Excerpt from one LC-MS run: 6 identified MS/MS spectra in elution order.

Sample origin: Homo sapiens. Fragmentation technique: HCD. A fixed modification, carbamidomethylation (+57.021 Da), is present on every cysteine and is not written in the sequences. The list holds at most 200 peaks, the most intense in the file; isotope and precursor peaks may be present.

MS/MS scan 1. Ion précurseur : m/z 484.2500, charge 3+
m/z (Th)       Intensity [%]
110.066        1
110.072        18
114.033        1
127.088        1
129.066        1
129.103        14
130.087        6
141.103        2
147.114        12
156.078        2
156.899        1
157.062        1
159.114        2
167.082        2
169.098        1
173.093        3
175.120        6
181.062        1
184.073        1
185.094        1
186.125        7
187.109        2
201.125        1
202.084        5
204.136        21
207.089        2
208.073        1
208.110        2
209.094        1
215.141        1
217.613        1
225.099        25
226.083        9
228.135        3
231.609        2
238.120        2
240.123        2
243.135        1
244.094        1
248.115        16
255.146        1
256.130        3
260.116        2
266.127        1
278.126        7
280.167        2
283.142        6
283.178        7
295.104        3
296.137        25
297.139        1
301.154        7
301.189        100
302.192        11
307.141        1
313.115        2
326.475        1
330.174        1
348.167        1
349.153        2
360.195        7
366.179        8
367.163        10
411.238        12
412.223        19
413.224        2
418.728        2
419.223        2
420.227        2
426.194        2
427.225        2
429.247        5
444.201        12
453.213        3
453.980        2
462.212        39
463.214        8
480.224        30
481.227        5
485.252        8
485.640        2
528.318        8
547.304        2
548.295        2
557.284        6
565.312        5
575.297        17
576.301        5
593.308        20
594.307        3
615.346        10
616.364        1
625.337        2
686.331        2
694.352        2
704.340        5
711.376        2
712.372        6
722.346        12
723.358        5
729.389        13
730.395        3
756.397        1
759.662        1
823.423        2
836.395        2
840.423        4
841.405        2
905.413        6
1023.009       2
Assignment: HSAPSLENSVQPGK (99%)
Modifications: none
Theoretical neutral mass: 1449.7212 Da
Share of listed intensity explained: 78%
Protein's organism: Homo sapiens
Order taken from the database: H1-S2, P4-S5
Annotation: y1 (147.114), y2 (204.136), y3 (301.189), y4 (429.247), y5 (528.318), y6 (615.346), y7 (729.389), b2 (225.099), b3 (296.137), b5 (480.224), b6 (593.308), b7 (722.346), b8 (836.395), b9^2+ (462.212), y1-18 (129.103), y1-17 (130.087), y2-18 (186.125), y2-17 (187.109), y3-18 (283.178), y4-18 (411.238), y4-17 (412.223), y7-18 (711.376), y7-17 (712.372), y8-18 (840.423), y8-17 (841.405), b2-18 (207.089), b3-18 (278.126), b5-18^2+ (231.609), b6-18 (575.297), b7-18 (704.340), b9-18 (905.413), b9-18^2+ (453.213), a6 (565.312), a7 (694.352), internal-AP-28 (141.103), internal-PS-18 (167.082), internal-AP (169.098), internal-NS-18 (184.073), internal-PS (185.094), internal-SL (201.125), internal-NS (202.084), internal-LE-28 (215.141), internal-EN-18 (226.083), internal-VQ (228.135), internal-SAP-18 (238.120), internal-LE (243.135), internal-EN (244.094), internal-SAP (256.130), internal-QPG (283.142), internal-NSV (301.154), Imm-H (110.072), b3 iso1 (297.139), y3 iso1 (302.192), y4-17 iso1 (413.224), b5 iso1 (481.227), b6-18 iso1 (576.301), b6 iso1 (594.307), y7 iso1 (730.395)

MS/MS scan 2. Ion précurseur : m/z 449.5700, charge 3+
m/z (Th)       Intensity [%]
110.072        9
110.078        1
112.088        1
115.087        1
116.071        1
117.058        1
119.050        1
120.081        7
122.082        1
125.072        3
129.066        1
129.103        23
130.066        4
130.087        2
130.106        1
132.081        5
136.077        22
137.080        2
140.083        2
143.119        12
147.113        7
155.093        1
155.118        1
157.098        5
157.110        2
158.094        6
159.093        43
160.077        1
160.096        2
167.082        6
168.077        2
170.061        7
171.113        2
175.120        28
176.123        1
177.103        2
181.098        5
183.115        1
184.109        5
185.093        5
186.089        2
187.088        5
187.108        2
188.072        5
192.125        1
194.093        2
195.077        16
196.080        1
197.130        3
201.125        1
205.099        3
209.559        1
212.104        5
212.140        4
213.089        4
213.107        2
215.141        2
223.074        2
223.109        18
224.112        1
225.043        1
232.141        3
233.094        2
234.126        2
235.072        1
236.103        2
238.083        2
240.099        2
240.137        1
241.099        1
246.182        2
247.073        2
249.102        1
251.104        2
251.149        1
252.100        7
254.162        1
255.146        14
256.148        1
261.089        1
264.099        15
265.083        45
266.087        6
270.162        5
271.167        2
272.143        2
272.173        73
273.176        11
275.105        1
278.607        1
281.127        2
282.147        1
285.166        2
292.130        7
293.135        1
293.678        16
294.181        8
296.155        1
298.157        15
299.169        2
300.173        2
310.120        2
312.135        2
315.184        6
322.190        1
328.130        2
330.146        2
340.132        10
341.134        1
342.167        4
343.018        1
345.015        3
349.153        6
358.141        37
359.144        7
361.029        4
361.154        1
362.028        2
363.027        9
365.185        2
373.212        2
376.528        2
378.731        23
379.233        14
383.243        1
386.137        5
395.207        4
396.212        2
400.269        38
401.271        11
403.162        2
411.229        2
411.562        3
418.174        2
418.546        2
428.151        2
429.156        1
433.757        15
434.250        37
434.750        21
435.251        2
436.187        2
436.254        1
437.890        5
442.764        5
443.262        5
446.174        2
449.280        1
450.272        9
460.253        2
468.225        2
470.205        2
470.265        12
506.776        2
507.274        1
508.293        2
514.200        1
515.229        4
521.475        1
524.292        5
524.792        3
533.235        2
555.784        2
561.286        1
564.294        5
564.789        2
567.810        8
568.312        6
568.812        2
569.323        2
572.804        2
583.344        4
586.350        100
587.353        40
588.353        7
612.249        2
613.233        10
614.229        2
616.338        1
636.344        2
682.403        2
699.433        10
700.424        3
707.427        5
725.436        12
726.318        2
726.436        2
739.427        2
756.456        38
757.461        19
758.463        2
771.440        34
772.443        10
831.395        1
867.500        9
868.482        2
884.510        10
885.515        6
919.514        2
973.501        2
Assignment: N[Deamidated]PSYQGIWKPR (90%); else NPSYQGIWKPR via the M+1 peak (5%)
Modifications: deamidation on N1
Theoretical neutral mass: 1345.6779 Da
Share of listed intensity explained: 57%
Protein's organism: Homo sapiens
Order taken from the database: none
Annotation (first sequence): y1 (175.120), y2 (272.173), y3 (400.269), y4 (586.350), y4^2+ (293.678), y5 (699.433), y6 (756.456), y6^2+ (378.731), y7 (884.510), y7^2+ (442.764), y8^2+ (524.292), y9^2+ (567.810), y10^2+ (616.338), y10^3+ (411.229), b2 (213.089), y1-18 (157.110), y1-17 (158.094), y2-18 (254.162), y2-17 (255.146), y3-17 (383.243), y3-17^2+ (192.125), y4-17 (569.323), y4-17^2+ (285.166), y5-17 (682.403), y6-17 (739.427), y7-17^2+ (434.250), b2-18 (195.077), a2 (185.093), internal-GI-28 (143.119), internal-GI (171.113), internal-QG (186.089), internal-SY-28 (223.109), internal-SY-18 (233.094), internal-SY (251.104), internal-YQ (292.130), internal-IW (300.173), internal-WK (315.184), internal-YQG (349.153), internal-SYQG (436.187), internal-PSYQG (533.235), Imm-R-17 (112.088), Imm-Y (136.077), Imm-W (159.093), Imm-Y iso1 (137.080), Imm-W iso1 (160.096), y1 iso1 (176.123), b2-18 iso1 (196.080), internal-SY-28 iso1 (224.112), y2-17 iso1 (256.148), y2 iso1 (273.176), internal-YQ iso1 (293.135), y4^2+ iso1 (294.181), y6^2+ iso1 (379.233), y3 iso1 (401.271), y10^3+ iso1 (411.562), y7-17^2+ iso1 (434.750), y7-17^2+ iso2 (435.251), y7^2+ iso1 (443.262), y8^2+ iso1 (524.792), y9^2+ iso1 (568.312), y9^2+ iso2 (568.812), y4 iso1 (587.353), y4 iso2 (588.353), y6 iso1 (757.461), y6 iso2 (758.463), y7 iso1 (885.515)

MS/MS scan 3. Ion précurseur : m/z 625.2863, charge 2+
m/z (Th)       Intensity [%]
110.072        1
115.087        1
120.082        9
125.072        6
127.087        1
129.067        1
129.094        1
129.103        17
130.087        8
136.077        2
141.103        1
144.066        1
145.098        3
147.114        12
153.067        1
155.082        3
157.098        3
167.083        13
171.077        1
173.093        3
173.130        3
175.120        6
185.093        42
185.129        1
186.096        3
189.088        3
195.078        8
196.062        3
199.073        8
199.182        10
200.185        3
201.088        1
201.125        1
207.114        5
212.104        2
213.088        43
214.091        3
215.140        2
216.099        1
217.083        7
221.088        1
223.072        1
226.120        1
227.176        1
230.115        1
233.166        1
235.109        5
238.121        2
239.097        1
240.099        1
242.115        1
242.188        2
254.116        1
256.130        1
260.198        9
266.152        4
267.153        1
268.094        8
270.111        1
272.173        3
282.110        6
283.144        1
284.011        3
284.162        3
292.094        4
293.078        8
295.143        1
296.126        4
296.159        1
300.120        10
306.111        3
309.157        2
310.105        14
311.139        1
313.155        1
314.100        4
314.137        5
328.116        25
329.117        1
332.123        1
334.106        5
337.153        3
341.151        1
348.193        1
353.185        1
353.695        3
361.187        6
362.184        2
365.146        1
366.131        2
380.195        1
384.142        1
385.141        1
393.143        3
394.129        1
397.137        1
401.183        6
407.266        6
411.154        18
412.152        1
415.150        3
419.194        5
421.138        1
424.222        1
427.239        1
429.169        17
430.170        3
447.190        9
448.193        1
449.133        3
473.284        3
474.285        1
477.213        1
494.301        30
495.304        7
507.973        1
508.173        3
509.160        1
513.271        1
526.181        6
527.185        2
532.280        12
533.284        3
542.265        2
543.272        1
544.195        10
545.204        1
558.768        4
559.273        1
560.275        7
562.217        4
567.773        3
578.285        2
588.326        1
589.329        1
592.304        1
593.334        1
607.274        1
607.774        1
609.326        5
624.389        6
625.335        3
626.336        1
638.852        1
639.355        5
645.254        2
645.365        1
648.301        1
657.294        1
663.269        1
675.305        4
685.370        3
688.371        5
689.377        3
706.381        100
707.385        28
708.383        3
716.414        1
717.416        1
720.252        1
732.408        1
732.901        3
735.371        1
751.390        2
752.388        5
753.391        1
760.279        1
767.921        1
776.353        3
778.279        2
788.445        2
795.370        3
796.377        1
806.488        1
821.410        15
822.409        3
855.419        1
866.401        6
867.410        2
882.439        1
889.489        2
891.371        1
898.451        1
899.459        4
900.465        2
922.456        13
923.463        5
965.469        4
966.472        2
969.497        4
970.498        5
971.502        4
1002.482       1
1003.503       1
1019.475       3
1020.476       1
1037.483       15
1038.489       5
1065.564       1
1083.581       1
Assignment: DPDTDPDSFLK (99%)
Modifications: none
Theoretical neutral mass: 1248.5510 Da
Share of listed intensity explained: 61%
Protein's organism: Homo sapiens
Order taken from the database: none
Annotation: y1 (147.114), y2 (260.198), y3 (407.266), y4 (494.301), y5 (609.326), y6 (706.381), y6^2+ (353.695), y7 (821.410), y8 (922.456), y9 (1037.483), y10^2+ (567.773), b2 (213.088), b3 (328.116), b5 (544.195), y1-18 (129.103), y1-17 (130.087), y2-18 (242.188), y5-17 (592.304), y5-18^2+ (296.159), y6-18 (688.371), y9-18 (1019.475), y10-18^2+ (558.768), b2-18 (195.078), b3-18 (310.105), b4-18 (411.154), b5-18 (526.181), a2 (185.093), a3 (300.120), internal-DT-28 (189.088), internal-DT-18 (199.073), internal-SF-28 (207.114), internal-DT (217.083), internal-SF (235.109), internal-PDT-18 (296.126), internal-PDT (314.137), internal-SFL (348.193), internal-DPDS (415.150), internal-PDSF (447.190), internal-PDSFL (560.275), Imm-F (120.082), a2 iso1 (186.096), b2 iso1 (214.091), b3 iso1 (329.117), internal-PDSF iso1 (448.193), y4 iso1 (495.304), b5-18 iso1 (527.185), y10-18^2+ iso1 (559.273), y6-18 iso1 (689.377), y6 iso1 (707.385), y6 iso2 (708.383), y7 iso1 (822.409), y8 iso1 (923.463), y9-18 iso1 (1020.476), y9 iso1 (1038.489)

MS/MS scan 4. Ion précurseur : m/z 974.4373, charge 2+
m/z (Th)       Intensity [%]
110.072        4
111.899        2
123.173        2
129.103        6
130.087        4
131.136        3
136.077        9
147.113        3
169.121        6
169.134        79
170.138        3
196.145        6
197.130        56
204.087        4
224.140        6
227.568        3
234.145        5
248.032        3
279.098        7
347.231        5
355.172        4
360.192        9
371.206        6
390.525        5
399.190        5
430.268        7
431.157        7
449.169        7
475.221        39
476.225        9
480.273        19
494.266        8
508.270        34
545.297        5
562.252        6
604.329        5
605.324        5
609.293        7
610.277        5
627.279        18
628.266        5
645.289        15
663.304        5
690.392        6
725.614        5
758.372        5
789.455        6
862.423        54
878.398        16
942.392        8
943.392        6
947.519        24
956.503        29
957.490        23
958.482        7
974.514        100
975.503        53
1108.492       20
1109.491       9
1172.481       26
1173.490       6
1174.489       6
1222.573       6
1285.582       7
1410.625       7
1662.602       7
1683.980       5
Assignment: PVYDSTITESMDDM[Oxidation]LSK (99%)
Modifications: oxidation on M14
Theoretical neutral mass: 1946.8489 Da
Share of listed intensity explained: 44%
Protein's organism: Homo sapiens
Order taken from the database: P1-V2, T8-E9, S10-D12
Annotation: y1 (147.113), y2 (234.145), y3 (347.231), y4 (494.266), y5 (609.293), y8 (942.392), y10 (1172.481), b2 (197.130), b3 (360.192), b4 (475.221), b5 (562.252), b6 (663.304), y1-18 (129.103), y1-17 (130.087), y4-64 (430.268), y5-64 (545.297), y8-64 (878.398), y10-64 (1108.492), b6-18 (645.289), b7-18 (758.372), a2 (169.134), internal-YD (279.098), internal-TESM (449.169), Imm-Y (136.077), a2 iso1 (170.138), b4 iso1 (476.225), y8 iso1 (943.392), y10-64 iso1 (1109.491), y10 iso1 (1173.490), y10 iso2 (1174.489)

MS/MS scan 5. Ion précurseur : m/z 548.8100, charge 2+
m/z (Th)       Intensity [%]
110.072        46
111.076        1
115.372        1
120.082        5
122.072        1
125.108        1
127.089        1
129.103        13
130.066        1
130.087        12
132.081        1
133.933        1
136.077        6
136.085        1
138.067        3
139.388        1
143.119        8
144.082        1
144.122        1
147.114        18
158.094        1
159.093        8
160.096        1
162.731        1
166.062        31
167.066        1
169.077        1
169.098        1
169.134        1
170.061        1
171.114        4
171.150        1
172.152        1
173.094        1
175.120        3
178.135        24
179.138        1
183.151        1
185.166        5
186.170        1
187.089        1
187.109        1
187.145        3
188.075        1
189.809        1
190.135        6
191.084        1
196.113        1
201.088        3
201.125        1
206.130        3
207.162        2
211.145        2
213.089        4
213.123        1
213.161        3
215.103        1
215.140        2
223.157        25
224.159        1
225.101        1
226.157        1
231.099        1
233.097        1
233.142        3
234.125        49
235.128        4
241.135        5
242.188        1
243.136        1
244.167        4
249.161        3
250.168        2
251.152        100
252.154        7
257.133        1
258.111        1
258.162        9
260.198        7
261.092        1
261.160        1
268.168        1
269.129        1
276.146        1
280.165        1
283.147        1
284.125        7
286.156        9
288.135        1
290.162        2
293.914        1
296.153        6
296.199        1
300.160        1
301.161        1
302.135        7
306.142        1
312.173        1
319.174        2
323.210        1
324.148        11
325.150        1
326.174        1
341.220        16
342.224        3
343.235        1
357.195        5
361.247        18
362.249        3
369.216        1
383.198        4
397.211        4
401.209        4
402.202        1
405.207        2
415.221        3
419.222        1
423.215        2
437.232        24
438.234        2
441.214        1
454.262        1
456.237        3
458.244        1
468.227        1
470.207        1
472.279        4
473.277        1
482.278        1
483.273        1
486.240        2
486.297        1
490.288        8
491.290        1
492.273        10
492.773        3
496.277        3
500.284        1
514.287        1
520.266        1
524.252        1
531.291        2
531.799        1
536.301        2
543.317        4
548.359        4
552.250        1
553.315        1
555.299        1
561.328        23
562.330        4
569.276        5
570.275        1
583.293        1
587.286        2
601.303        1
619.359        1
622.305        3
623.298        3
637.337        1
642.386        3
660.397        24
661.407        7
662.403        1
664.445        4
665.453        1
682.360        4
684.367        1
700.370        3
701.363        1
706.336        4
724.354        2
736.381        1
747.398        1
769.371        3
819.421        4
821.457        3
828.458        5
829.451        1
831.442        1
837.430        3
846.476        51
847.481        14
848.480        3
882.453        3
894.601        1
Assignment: LHWVAETLK (90%)
Modifications: none
Theoretical neutral mass: 1095.6077 Da
Share of listed intensity explained: 62%
Protein's organism: Homo sapiens
Order taken from the database: none
Annotation: y1 (147.114), y2 (260.198), y3 (361.247), y4 (490.288), y5 (561.328), y6 (660.397), y7 (846.476), y8^2+ (492.273), b2 (251.152), b3 (437.232), b4 (536.301), b6 (736.381), b7 (837.430), b7^2+ (419.222), y1-18 (129.103), y1-17 (130.087), y2-18 (242.188), y3-18 (343.235), y4-18 (472.279), y5-18 (543.317), y6-18 (642.386), b2-18 (233.142), b7-18 (819.421), a2 (223.157), internal-VA-28 (143.119), internal-VA (171.114), internal-AE-28 (173.094), internal-TL-28 (187.145), internal-AE (201.088), internal-ET-18 (213.089), internal-TL (215.140), internal-ET (231.099), internal-WV-28 (258.162), internal-AET-18 (284.125), internal-WV (286.156), internal-HW-28 (296.153), internal-AET (302.135), internal-HW (324.148), internal-WVA (357.195), internal-VAET (401.209), internal-AETL (415.221), internal-HWV (423.215), internal-WVAE (486.240), Imm-H (110.072), Imm-W (159.093), Imm-H iso1 (111.076), internal-VA-28 iso1 (144.122), Imm-W iso1 (160.096), a2 iso1 (224.159), b2 iso1 (252.154), internal-HW iso1 (325.150), y3 iso1 (362.249), b3 iso1 (438.234), y4 iso1 (491.290), y8^2+ iso1 (492.773), y5 iso1 (562.330), y7 iso1 (847.481), y7 iso2 (848.480)

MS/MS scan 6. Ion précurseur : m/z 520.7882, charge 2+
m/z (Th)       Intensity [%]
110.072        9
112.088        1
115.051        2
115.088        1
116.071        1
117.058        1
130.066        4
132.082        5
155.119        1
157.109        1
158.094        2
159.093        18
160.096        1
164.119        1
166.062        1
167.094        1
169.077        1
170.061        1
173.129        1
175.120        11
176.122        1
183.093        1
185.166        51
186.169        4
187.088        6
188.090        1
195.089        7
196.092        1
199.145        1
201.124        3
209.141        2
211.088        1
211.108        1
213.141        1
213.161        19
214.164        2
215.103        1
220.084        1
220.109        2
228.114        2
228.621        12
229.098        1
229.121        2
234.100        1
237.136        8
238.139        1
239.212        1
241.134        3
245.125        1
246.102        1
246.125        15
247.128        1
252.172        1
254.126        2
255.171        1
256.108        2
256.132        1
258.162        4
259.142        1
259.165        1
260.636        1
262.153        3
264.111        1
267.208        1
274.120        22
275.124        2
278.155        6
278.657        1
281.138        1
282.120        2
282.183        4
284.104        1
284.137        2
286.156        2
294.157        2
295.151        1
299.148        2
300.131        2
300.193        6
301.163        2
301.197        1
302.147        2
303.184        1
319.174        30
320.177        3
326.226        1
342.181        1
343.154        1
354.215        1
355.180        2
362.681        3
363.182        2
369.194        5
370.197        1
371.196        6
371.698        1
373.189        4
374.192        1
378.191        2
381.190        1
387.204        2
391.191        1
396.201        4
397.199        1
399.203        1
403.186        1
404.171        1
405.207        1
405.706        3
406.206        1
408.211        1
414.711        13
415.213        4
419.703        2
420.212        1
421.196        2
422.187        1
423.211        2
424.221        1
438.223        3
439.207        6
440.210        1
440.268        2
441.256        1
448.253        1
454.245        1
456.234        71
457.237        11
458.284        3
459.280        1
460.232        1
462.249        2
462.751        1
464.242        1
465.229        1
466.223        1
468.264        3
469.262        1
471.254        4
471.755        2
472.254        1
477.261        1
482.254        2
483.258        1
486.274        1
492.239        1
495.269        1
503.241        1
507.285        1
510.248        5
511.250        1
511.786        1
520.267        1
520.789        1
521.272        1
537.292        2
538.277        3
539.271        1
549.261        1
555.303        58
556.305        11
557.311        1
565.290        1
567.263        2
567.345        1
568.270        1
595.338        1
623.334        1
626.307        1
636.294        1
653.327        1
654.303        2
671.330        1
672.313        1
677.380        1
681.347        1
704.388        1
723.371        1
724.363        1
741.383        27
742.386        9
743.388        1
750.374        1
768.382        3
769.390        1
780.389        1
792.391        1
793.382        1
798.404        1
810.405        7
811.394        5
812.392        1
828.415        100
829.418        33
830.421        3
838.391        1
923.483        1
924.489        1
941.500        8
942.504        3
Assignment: VLSWVHGSR (99%)
Modifications: none
Theoretical neutral mass: 1039.5563 Da
Share of listed intensity explained: 86%
Protein's organism: Homo sapiens
Order taken from the database: none
Annotation: y1 (175.120), y2 (262.153), y3 (319.174), y4 (456.234), y4^2+ (228.621), y5 (555.303), y5^2+ (278.155), y6 (741.383), y6^2+ (371.196), y7 (828.415), y7^2+ (414.711), y8 (941.500), y8^2+ (471.254), b2 (213.161), b3 (300.193), b4 (486.274), y1-18 (157.109), y1-17 (158.094), y2-17 (245.125), y3-18 (301.163), y3-17 (302.147), y4-18 (438.223), y4-17 (439.207), y4-17^2+ (220.109), y5-18 (537.292), y5-17 (538.277), y6-18 (723.371), y6-17 (724.363), y6-17^2+ (362.681), y7-18 (810.405), y7-17 (811.394), y7-18^2+ (405.706), y8-18 (923.483), y8-18^2+ (462.249), b3-18 (282.183), b4-18 (468.264), b6-18 (704.388), a2 (185.166), parent-18^2+ (511.786), parent^2+ (520.789), internal-HG-28 (167.094), internal-LS-28 (173.129), internal-HG (195.089), internal-LS (201.124), internal-VH-28 (209.141), internal-VH (237.136), internal-SW-28 (246.125), internal-SW-18 (256.108), internal-WV-28 (258.162), internal-HGS-18 (264.111), internal-SW (274.120), internal-HGS (282.120), internal-WV (286.156), internal-VHG (294.157), internal-SWV-18 (355.180), internal-LSW-18 (369.194), internal-SWV (373.189), internal-VHGS (381.190), internal-LSW (387.204), internal-SWVH (510.248), Imm-H (110.072), Imm-R-17 (112.088), Imm-W (159.093), Imm-W iso1 (160.096), y1 iso1 (176.122), a2 iso1 (186.169), internal-HG iso1 (196.092), b2 iso1 (214.164), y4^2+ iso1 (229.121), internal-VH iso1 (238.139), internal-SW-28 iso1 (247.128), internal-WV-28 iso1 (259.165), internal-SW iso1 (275.124), y5^2+ iso1 (278.657), b3 iso1 (301.197), y3 iso1 (320.177), y6-17^2+ iso1 (363.182), internal-LSW-18 iso1 (370.197), y6^2+ iso1 (371.698), internal-SWV iso1 (374.192), y7-18^2+ iso1 (406.206), y7^2+ iso1 (415.213), y4-17 iso1 (440.210), y4 iso1 (457.237), y8-18^2+ iso1 (462.751), y8^2+ iso1 (471.755), y8^2+ iso2 (472.254), internal-SWVH iso1 (511.250), y5 iso1 (556.305), y5 iso2 (557.311), y6 iso1 (742.386), y6 iso2 (743.388), y7-17 iso1 (812.392), y7 iso1 (829.418), y7 iso2 (830.421), y8-18 iso1 (924.489), y8 iso1 (942.504)